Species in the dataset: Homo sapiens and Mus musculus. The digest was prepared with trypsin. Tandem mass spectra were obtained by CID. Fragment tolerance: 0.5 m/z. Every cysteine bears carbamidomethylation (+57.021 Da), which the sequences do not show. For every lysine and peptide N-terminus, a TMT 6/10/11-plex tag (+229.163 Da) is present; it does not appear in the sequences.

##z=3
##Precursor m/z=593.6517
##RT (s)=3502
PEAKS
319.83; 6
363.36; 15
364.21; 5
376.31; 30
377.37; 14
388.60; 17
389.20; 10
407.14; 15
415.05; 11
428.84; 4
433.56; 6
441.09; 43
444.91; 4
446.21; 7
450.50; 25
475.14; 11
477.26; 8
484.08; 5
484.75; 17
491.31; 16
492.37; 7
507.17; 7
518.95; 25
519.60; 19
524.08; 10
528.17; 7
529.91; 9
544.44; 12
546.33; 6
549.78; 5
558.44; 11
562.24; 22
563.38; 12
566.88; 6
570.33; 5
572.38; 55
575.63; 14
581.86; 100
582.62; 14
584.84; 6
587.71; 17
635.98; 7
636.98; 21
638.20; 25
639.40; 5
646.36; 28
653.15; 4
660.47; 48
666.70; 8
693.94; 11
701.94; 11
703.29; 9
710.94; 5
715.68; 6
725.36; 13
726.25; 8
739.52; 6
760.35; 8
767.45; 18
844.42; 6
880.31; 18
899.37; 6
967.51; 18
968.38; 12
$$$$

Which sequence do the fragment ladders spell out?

The precursor at m/z 593.6517, charge 3+, has a neutral mass of 1777.933 Da.

y series from the C-terminal end, starting value H2O + H+ (19.018):
y1 376.31: +357.29 = K(+229.16)
y2 491.31: +115.00 = D
y3 638.20: +146.89 = a mass that would fit F, or M(+15.99)
y4 725.36: +87.16 = S
y6 899.37: +174.01 = a mass that would fit S + S
Subtract the last y ion from the whole peptide (MH+): 879.57 = a gap, not read here

b-ion ladder, read starting at the N-terminus, from a single proton (1.007):
b2 507.17: +506.16 = maybe N + Y, after taking off the terminal +229.16; order not shown
b4 767.45: +260.28 = maybe E + M, or F + L/I, or L/I + M(+15.99), or P + Y; order not shown
b6 967.51: +200.06 = maybe A + E, or L/I + S, or T + V; order not shown

Joining the ladders at b 767.45 and y 899.37: 113.13 = L/I
Joining the ladders at b 967.51 and y 899.37: 86.93 = S
Joining the ladders at b 967.51 and y 725.36: 87.08 = S

Combined: {506.16}{260.28}LSSS{146.89}DK. These steps give only the mass of each gap. L is written for L/I.

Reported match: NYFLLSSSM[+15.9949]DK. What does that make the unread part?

[+229.1629]-NY weighs 506.269, for the gap of 506.16.
FL weighs 260.152, for the gap of 260.28.
M[+15.9949] weighs 147.035, for the gap of 146.89.
Whole peptide: calculated 1777.933 Da, measured 1777.933.

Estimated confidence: 99%
Ion assignments: y(3)(2+) at 319.83; y(4)(2+) at 363.36; y(1) at 376.31; b(5)(2+) at 441.09; y(6)(2+) at 450.50; b(6)(2+) at 484.75; y(2) at 491.31; b(2) at 507.17; b(7)-H2O(2+) at 518.95; precursor-H2O(3+) at 587.71; y(9)(2+) at 636.98; y(3) at 638.20; y(3) 13C at 639.40; y(4) at 725.36; b(4) at 767.45; y(6) at 899.37; b(6) at 967.51; b(6) 13C at 968.38